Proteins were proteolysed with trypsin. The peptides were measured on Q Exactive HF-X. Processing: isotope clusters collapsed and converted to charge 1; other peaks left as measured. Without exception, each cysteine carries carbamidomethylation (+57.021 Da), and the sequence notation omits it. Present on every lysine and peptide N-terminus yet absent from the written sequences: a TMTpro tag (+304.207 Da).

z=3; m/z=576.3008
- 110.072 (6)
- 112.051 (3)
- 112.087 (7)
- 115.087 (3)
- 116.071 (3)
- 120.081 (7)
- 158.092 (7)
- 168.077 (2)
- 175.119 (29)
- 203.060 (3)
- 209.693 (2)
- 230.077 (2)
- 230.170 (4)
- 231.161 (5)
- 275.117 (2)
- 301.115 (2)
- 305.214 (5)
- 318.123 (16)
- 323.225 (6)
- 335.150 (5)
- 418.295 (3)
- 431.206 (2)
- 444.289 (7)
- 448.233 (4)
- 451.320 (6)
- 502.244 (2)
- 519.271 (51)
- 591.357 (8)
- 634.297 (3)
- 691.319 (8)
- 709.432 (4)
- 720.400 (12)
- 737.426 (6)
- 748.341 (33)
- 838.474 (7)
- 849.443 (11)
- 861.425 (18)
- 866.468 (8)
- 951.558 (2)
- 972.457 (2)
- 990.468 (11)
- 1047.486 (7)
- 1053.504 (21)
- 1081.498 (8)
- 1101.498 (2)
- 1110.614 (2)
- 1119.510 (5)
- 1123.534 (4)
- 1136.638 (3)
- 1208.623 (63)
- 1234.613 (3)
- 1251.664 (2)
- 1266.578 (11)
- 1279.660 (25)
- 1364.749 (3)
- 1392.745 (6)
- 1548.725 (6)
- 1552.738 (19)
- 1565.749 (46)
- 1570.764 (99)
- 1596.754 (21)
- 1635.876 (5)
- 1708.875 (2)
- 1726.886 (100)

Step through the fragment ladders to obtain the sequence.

The precursor ion (m/z 576.3008, charge 3+) has a neutral mass of 1725.881 Da.

For the y series, read from the C-terminus and start from water plus a proton (19.018):
y1 175.119: +156.101 = R
y2 335.150: +160.031 = C(+57.02)
y3 448.233: +113.083 = L/I
y4 519.271: +71.038 = A
y5 634.297: +115.026 = D
y6 691.319: +57.022 = G
y7 748.341: +57.022 = G
y8 861.425: +113.084 = L/I
y9 990.468: +129.043 = E
y10 1119.510: +129.042 = E
y11 1266.578: +147.068 = F
Delta mass, final y ion to intact peptide (MH+): 460.31 = R with the terminal +304.21

The b-ion series, read from the N-terminus, with a start of 1.007 (one proton):
b? 737.426: +736.419 = an unassigned stretch
b? 866.468: +129.042 = E
b? 1208.623: +342.155 = an unassigned stretch
b? 1279.660: +71.037 = A
b? 1392.745: +113.085 = L/I
Difference between MH+ less water and the last b ion: 316.13 = possibly C(+57.02) + R

The peptide that matches is RFEELGGDALCR, with a calculated mass of 1725.879 Da. Telling L from I takes more than these masses.

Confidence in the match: confident
Interpreted peaks:
- imm R-NH3, 112.087
- imm F, 120.081
- y1-NH3, 158.092
- y2++, 168.077
- y1, 175.119
- internal GGD, 230.077
- b1++, 231.161
- internal GGDA, 301.115
- whole tag, 305.214
- y2-NH3, 318.123
- y2, 335.150
- y3-NH3, 431.206
- y3, 448.233
- y4-NH3, 502.244
- y4, 519.271
- b2-NH3, 591.357
- y5, 634.297
- y6, 691.319
- a3, 709.432
- b3-NH3, 720.400
- b3, 737.426
- y7, 748.341
- a4, 838.474
- b4-NH3, 849.443
- y8, 861.425
- b4, 866.468
- y9-H2O, 972.457
- y9, 990.468
- y10-H2O, 1101.498
- y10, 1119.510
- b8, 1208.623
- a9, 1251.664
- y11, 1266.578
- b9, 1279.660
- a10, 1364.749
- b10, 1392.745
- parent, 1726.886